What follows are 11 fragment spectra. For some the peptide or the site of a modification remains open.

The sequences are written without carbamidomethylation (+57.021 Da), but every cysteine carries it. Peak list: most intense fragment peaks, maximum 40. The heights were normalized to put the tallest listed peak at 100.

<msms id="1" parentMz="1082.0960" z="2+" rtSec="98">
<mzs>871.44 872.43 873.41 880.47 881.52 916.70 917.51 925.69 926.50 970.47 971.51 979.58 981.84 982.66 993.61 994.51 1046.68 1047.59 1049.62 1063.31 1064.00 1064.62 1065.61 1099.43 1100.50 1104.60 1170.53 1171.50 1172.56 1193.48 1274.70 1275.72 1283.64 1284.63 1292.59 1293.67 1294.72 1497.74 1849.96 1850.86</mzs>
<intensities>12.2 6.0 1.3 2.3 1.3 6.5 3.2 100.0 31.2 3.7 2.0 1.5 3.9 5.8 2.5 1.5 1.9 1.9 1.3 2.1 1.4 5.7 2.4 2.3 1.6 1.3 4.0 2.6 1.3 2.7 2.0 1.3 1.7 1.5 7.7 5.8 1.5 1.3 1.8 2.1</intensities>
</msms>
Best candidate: SIIPPGTTLLAEVPLLDNN[+0.9840]GK
Estimated confidence: 70%
Other candidates: SIIPPGTTLLAEVPLLDN[+0.9840]NGK (confidence 15%)
These differ only in where the modification sits.
Peak annotations under the best match: {"925.69": "y18²⁺", "871.44": "y8", "1292.59": "b13", "872.43": "y8 isotope", "1293.67": "b13 isotope", "1064.62": "b11", "1170.53": "y11", "970.47": "y9", "1171.50": "y11 isotope", "993.61": "b10", "1065.61": "b11 isotope", "1099.43": "y10", "880.47": "b9", "971.51": "y9 isotope", "1274.70": "b13-H2O", "1100.50": "y10 isotope", "994.51": "b10 isotope", "881.52": "b9 isotope"}

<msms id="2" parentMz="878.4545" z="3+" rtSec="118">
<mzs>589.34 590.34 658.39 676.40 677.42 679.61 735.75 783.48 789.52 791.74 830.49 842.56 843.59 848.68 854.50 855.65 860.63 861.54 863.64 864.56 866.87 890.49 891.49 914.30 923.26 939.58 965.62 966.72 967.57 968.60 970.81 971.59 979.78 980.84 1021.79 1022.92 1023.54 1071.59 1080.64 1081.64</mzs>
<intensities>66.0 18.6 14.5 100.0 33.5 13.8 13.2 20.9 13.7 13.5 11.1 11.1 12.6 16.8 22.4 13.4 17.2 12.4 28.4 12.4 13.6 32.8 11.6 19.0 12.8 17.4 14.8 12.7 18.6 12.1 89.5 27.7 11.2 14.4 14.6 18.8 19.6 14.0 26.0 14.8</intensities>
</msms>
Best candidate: [+42.0106]-LGVENDIALLNYLSSVTLSPTDKE
Estimated confidence: 30%
Other candidates: another sequence or form (confidence 70%)
Peak annotations: {"676.40": "y6", "970.81": "b18-H2O²⁺", "589.34": "y5", "677.42": "y6 isotope", "890.49": "y8", "863.64": "b16-H2O²⁺", "1080.64": "b10", "854.50": "b8", "783.48": "b7", "590.34": "y5 isotope", "967.57": "b9", "939.58": "a9", "1081.64": "b10 isotope", "658.39": "y6-H2O", "1071.59": "b20²⁺", "679.61": "b12²⁺", "789.52": "y7", "855.65": "b8 isotope", "923.26": "b17²⁺", "968.60": "b9 isotope", "891.49": "y8 isotope", "979.78": "b18²⁺"}

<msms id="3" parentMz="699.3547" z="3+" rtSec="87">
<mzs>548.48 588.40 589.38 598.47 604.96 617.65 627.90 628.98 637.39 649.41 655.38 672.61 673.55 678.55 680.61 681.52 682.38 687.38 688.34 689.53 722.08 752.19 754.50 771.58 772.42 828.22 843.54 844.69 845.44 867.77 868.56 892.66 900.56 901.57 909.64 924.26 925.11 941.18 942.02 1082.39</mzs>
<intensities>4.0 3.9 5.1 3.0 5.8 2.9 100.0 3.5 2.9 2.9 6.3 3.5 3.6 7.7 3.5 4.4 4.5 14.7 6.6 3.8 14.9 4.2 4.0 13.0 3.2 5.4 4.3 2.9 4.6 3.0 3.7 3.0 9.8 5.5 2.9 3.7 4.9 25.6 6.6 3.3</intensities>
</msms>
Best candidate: GPM[+15.9949]SSLYGSDALGGVVN[+0.9840]IITK
Estimated confidence: 35%
Other candidates: GPM[+15.9949]SSLYGSDALGGVVNIITK as its M+1 isotope (confidence 15%); GP[+15.9949]MSSLYGSDALGGVVN[+0.9840]IITK (confidence 5%); another sequence or form (confidence 45%)
Peak annotations under the best match: {"1082.39": "b11"}

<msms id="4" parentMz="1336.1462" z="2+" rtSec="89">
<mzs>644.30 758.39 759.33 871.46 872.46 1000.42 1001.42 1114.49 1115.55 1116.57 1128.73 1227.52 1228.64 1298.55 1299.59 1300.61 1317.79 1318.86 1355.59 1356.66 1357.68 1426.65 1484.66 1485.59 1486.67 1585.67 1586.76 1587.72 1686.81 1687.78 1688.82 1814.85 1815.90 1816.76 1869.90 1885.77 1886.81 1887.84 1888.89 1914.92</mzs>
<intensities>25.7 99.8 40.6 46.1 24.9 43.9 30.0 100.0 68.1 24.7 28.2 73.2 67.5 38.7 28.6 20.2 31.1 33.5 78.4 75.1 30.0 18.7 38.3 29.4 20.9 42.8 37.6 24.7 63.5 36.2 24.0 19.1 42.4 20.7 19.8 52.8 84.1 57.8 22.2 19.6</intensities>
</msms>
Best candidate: NANDGISIAQTTEGALN[+0.9840]EINNNLQR
Estimated confidence: 35%
Other candidates: NANDGISIAQTTEGALNEIN[+0.9840]NNLQR (confidence 30%); NANDGISIAQ[+0.9840]TTEGALNEINNNLQR (confidence 5%); NANDGISIAQTTEGALNEINNN[+0.9840]LQR (confidence 5%); another sequence or form (confidence 25%)
These differ only in where the modification sits.
Peak annotations under the best match: {"758.39": "y6", "1886.81": "y17", "1355.59": "b14-NH3", "1356.66": "y12", "1115.55": "y9", "1228.64": "y10", "1887.84": "y17 isotope", "871.46": "y7", "1000.42": "y8", "1815.90": "y16", "759.33": "y6 isotope", "1298.55": "b13-NH3", "1586.76": "y14", "1687.78": "y15", "1001.42": "y8 isotope", "1357.68": "y12 isotope", "644.30": "y5", "872.46": "y7 isotope", "1587.72": "y14 isotope", "1116.57": "y9 isotope", "1688.82": "y15 isotope", "1816.76": "y16 isotope", "1869.90": "y17-NH3", "1426.65": "b15-NH3"}

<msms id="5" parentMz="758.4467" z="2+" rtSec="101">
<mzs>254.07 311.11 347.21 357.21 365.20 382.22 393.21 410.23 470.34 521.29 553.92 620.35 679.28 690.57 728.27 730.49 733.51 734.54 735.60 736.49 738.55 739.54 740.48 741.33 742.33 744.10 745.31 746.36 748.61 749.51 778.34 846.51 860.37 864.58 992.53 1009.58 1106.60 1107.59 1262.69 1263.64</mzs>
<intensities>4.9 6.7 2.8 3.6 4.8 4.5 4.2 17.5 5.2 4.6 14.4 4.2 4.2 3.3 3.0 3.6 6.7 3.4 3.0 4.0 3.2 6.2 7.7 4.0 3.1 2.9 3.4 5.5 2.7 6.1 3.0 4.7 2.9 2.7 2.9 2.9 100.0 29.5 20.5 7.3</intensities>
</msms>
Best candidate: [+26.0157]-QVGVPYIIVFLNK
Estimated confidence: 90%
Precursor mass error: -4.8 ppm | Bond coverage: 8 of 12 | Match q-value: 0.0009 | Residues whose order the peaks leave open: Q1-V2, F10-K13
Peak annotations: {"1106.60": "y9", "1107.59": "y9 isotope", "1262.69": "y11", "410.23": "b4", "553.92": "y9²⁺", "1263.64": "y11 isotope", "311.11": "b3", "733.51": "y6", "749.51": "prec-H2O²⁺", "254.07": "b2", "846.51": "y7", "521.29": "y4", "382.22": "a4", "620.35": "y5", "393.21": "b4-NH3", "357.21": "y3-NH3", "734.54": "y6 isotope", "1009.58": "y8", "992.53": "y8-NH3"}

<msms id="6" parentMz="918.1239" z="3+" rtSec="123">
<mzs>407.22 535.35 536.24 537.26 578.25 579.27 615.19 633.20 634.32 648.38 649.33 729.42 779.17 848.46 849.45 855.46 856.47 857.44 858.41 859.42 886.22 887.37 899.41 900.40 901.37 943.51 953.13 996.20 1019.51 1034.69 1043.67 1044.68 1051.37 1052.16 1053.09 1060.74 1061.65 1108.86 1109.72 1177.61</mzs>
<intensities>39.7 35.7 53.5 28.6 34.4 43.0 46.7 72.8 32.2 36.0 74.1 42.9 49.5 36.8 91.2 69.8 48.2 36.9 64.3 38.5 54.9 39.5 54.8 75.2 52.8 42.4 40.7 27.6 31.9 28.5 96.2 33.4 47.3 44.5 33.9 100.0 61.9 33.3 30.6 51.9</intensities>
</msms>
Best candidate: EASTDEPGVNDLFTVGTVASILQ[+0.9840]M[+15.9949]LK
Estimated confidence: 40%
Other candidates: EASTDEPGVN[+0.9840]DLFTVGTVASILQM[+15.9949]LK (confidence 10%); another sequence or form (confidence 50%)
These differ only in where the modification sits.
Peak annotations under the best match: {"1060.74": "y20²⁺", "1043.67": "b21-H2O²⁺", "849.45": "y7", "649.33": "y5", "633.20": "b6", "536.24": "y4", "1177.61": "y11", "407.22": "y3", "634.32": "b6 isotope", "1019.51": "y9", "996.20": "b20²⁺"}

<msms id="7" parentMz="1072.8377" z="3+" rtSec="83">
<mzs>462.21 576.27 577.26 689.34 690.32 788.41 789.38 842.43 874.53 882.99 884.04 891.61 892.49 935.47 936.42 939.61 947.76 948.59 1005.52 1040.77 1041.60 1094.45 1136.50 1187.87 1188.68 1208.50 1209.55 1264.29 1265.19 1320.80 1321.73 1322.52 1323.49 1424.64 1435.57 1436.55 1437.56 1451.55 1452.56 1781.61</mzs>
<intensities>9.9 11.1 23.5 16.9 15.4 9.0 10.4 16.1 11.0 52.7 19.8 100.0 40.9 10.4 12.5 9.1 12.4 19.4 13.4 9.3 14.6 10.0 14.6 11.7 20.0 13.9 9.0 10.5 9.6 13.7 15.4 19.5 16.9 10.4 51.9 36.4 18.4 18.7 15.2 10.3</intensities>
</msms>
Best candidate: DIKEQEVYMGEIPLM[+15.9949]TDNGTFVIN[+0.9840]GTER
Estimated confidence: 90%
Other candidates: DIKEQEVYMGEIPLM[+15.9949]TDN[+0.9840]GTFVINGTER (confidence 5%)
These differ only in where the modification sits.
Chemical formula: C138H218N34O50S2 | Precursor mass error: -2.8 ppm | Bond coverage: 13 of 27 | Residues whose order the peaks leave open: D1-V7, G10-E11, P13-M15, T16-D17, G19-T20, G25-R28
Peak annotations under the best match: {"891.61": "y16²⁺", "1435.57": "b12", "1436.55": "b12 isotope", "577.26": "y5", "1322.52": "b11", "842.43": "b7", "690.32": "y6", "1136.50": "b9", "1208.50": "y11", "1320.80": "b23²⁺", "1005.52": "b8", "936.42": "y8", "947.76": "b16²⁺ or y17²⁺", "1187.87": "y21²⁺", "1264.29": "b22²⁺", "789.38": "y7", "1424.64": "y13", "1094.45": "y10", "462.21": "y4", "1040.77": "y19²⁺", "1209.55": "y11 isotope"}

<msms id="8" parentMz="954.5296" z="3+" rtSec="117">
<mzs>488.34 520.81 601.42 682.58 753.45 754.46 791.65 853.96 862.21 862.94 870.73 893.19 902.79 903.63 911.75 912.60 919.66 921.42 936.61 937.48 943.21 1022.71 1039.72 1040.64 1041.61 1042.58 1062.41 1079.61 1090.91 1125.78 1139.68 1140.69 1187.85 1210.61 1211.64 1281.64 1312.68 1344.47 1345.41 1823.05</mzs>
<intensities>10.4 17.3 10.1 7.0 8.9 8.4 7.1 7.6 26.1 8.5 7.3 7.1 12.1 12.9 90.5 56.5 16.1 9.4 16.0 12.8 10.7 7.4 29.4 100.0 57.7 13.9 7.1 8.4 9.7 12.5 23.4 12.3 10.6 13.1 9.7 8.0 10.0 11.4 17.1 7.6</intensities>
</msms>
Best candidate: AQILQQAGTSVLAQANQVPQN[+0.9840]VLSLLR
Estimated confidence: 50%
Other candidates: AQILQQAGTSVLAQANQVPQ[+0.9840]NVLSLLR (confidence 35%); another sequence or form (confidence 15%)
These differ only in where the modification sits.
Peak annotations under the best match: {"1040.64": "y9", "911.75": "b18²⁺", "1041.61": "y9 isotope", "862.21": "b17²⁺", "1139.68": "y10", "520.81": "y9²⁺", "1210.61": "b12", "1140.69": "y10 isotope", "902.79": "b18-H2O²⁺", "1344.47": "b26²⁺", "1187.85": "b23²⁺", "488.34": "y4", "601.42": "y5", "1090.91": "y21²⁺", "1211.64": "b12 isotope", "753.45": "b7", "1079.61": "b11-H2O", "1281.64": "b13", "1022.71": "y9-H2O"}

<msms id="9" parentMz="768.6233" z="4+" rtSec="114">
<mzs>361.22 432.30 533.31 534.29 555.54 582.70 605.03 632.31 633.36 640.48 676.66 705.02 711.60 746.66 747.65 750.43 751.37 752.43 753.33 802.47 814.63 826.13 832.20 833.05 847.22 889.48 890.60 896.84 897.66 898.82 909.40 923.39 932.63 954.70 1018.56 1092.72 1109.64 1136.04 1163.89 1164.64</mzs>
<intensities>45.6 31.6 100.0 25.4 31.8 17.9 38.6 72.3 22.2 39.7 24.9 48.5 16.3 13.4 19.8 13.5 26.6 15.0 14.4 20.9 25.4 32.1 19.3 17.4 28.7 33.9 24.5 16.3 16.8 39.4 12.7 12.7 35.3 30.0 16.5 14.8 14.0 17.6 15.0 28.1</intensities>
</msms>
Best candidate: HEIISEAEAEVAEIQ[+0.9840]EQFQSGLVTAGER
Estimated confidence: 80%
Other candidates: HEIISEAEAEVAEIQEQ[+0.9840]FQSGLVTAGER (confidence 10%)
These differ only in where the modification sits.
Peak annotations under the best match: {"533.31": "y5", "632.31": "y6", "705.02": "b13²⁺", "361.22": "y3", "640.48": "b12²⁺", "605.03": "b11²⁺", "932.63": "y17²⁺", "889.48": "y9", "826.13": "b15²⁺", "555.54": "b10²⁺", "432.30": "y4", "954.70": "b17²⁺", "1164.64": "y11", "534.29": "y5 isotope", "633.36": "y6 isotope", "802.47": "y8", "896.84": "y16²⁺", "711.60": "y13²⁺", "1109.64": "b10", "909.40": "b8"}

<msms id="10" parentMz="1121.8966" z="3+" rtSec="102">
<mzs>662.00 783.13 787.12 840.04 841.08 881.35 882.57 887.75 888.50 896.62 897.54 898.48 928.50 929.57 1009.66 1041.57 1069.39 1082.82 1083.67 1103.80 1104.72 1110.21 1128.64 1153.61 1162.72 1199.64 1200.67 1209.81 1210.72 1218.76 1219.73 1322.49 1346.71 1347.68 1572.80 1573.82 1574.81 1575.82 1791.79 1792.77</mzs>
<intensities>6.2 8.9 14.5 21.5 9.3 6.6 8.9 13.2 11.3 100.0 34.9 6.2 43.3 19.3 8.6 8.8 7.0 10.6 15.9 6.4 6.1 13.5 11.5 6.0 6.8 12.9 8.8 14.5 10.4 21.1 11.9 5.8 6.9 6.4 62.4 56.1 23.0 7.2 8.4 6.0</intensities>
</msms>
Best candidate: HHQTYVN[+0.9840]NANAALENLPEFASLPVEELITK
Estimated confidence: 30%
Other candidates: HHQ[+0.9840]TYVNNANAALENLPEFASLPVEELITK (confidence 20%); HHQTYVNNAN[+0.9840]AALENLPEFASLPVEELITK (confidence 15%); HHQTYVNN[+0.9840]ANAALENLPEFASLPVEELITK (confidence 15%); another sequence or form (confidence 20%)
These differ only in where the modification sits.
Peak annotations under the best match: {"896.62": "b16²⁺", "1572.80": "y14", "1573.82": "y14 isotope", "928.50": "y8", "840.04": "b15²⁺", "1218.76": "b22²⁺", "929.57": "y8 isotope", "1209.81": "b22-H2O²⁺", "787.12": "y14²⁺", "1199.64": "y11", "1128.64": "y10", "1082.82": "b19²⁺", "783.13": "b14²⁺", "1200.67": "y11 isotope", "1041.57": "y9", "1009.66": "b18²⁺", "1791.79": "b16", "1346.71": "y12", "881.35": "b7", "1347.68": "y12 isotope", "662.00": "b12²⁺", "1792.77": "b16 isotope", "1322.49": "b12"}

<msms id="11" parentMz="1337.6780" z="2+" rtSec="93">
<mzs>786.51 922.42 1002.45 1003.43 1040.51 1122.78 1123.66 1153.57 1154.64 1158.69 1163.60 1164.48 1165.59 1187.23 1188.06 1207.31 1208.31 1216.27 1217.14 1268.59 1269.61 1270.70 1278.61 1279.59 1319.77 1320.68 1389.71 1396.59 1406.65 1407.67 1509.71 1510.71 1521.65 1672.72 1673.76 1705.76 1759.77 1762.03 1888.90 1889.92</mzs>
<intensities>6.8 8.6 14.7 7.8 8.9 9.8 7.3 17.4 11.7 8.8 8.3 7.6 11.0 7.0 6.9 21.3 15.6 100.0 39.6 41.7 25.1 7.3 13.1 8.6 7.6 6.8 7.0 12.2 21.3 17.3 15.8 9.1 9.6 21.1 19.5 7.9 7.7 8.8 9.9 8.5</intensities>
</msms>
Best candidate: STLKPEGQQALDQLYSQ[+0.9840]LSNLDPK
Estimated confidence: 90%
Other candidates: STLKPEGQQALDQLYSQLSN[+0.9840]LDPK (confidence 5%)
These differ only in where the modification sits.
Chemical formula: C116H188N30O42 | Precursor mass error: -3.1 ppm | Bond coverage: 12 of 23 | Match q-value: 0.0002 | Residues whose order the peaks leave open: S1-L3, K4-Q9, L18-L21, P23-K24
Peak annotations under the best match: {"1216.27": "b22²⁺", "1268.59": "b12", "1269.61": "b12 isotope", "1406.65": "y12", "1672.72": "b15", "1673.76": "b15 isotope", "1153.57": "b11", "1407.67": "y12 isotope", "1509.71": "b14", "1002.45": "y9", "1278.61": "y11", "1396.59": "b13", "1154.64": "b11 isotope", "1165.59": "y10", "1888.90": "b17", "1521.65": "y13", "1510.71": "b14 isotope", "1040.51": "b10", "1158.69": "b21²⁺", "1279.59": "y11 isotope", "1889.92": "b17 isotope", "1705.76": "y15", "1003.43": "y9 isotope", "1759.77": "b16", "1187.23": "y21²⁺", "1389.71": "y12-NH3", "786.51": "y7"}

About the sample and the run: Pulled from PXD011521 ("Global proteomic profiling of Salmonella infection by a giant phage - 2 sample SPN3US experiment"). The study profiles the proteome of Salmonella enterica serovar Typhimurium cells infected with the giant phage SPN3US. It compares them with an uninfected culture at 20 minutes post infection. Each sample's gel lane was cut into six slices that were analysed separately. The digestion used trypsin. Data were collected on LTQ Orbitrap Velos. MS2 resolution: low (0.5 m/z tolerance).